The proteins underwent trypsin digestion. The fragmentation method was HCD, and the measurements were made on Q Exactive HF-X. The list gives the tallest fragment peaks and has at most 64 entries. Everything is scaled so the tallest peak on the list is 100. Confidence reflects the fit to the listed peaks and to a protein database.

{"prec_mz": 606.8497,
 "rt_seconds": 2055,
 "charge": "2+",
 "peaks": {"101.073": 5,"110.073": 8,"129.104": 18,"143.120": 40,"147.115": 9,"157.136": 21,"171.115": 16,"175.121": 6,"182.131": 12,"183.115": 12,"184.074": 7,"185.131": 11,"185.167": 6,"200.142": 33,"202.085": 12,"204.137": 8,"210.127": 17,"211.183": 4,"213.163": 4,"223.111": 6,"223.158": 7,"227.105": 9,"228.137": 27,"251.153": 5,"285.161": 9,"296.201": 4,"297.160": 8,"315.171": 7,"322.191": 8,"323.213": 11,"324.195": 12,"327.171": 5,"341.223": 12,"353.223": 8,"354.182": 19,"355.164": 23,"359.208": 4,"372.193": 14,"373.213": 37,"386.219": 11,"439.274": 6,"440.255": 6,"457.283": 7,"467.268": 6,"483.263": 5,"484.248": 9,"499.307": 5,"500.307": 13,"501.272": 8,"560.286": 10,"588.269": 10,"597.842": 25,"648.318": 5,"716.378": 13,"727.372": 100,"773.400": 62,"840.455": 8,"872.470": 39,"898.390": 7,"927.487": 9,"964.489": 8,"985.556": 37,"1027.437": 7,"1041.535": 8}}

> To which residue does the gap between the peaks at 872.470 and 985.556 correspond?
Taking the difference yields 113.086, in agreement with leucine or isoleucine (L/I), residue mass 113.084.

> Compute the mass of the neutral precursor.
1211.685 Da [(m/z − 1.00728) × 2].

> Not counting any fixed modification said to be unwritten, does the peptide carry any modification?
The answer is no.

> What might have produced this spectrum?
QVIVGGVNSPSR (prob. 99%)

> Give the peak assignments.
773.400: y8 | 872.470: y9 | 985.556: y10 | 200.142: a2 | 228.137: b2 | 597.842: p-H2O²⁺ | 210.127: b2-H2O | 716.378: y7 | 341.223: b3 | 324.195: b3-NH3 | 323.213: b3-H2O | 560.286: y5 | 175.121: y1 | 101.073: a1 | 359.208: y3
Another precursor seems to contribute: GINSLPEQPEK/2 at m/z 606.33, with 147.115: y1 | 171.115: b2 | 285.161: b3 | 372.193: b4 | 373.213: y3 | 501.272: y4 | 727.372: y6 | 840.455: y7 | 927.487: y8 | 1041.535: y9